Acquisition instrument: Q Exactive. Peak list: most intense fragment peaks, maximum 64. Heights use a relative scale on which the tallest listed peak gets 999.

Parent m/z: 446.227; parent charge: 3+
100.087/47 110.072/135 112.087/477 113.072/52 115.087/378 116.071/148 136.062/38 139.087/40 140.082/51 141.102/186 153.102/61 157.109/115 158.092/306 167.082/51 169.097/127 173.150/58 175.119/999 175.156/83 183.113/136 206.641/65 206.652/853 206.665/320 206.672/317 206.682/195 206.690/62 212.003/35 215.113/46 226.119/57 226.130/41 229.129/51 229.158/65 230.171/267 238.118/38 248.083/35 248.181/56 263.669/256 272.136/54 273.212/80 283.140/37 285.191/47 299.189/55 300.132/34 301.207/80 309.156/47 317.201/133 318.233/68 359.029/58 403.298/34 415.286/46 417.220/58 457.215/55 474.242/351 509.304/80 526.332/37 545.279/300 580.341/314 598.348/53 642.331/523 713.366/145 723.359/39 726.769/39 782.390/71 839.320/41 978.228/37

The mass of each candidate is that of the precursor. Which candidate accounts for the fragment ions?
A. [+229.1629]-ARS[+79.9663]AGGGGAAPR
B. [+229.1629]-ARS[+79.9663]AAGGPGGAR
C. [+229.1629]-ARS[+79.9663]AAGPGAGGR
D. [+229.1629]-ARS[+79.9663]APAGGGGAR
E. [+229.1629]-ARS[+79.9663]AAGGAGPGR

[+229.1629]-ARS[+79.9663]APAGGGGAR, choice D. Matched b and y ions by option: 5 for A, 6 for B, 6 for C, 8 for D and 6 for E.

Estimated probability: 99%
Marked peaks: 112.087 = R-NH3 immonium, 157.109 = y1-H2O, 158.092 = y1-NH3, 175.119 = y1, 226.119 = internal PAG, 229.129 = y2-NH3, 229.158 = b2 2+, 230.171 = intact tag, 263.669 = b3-H3PO4 2+, 273.212 = a1, 283.140 = internal PAGG, 299.189 = b4-H3PO4 2+, 301.207 = b1, 417.220 = y5, 457.215 = y6-NH3, 474.242 = y6, 526.332 = b3-H3PO4, 545.279 = y7, 642.331 = y8, 713.366 = y9, 782.390 = y10-H3PO4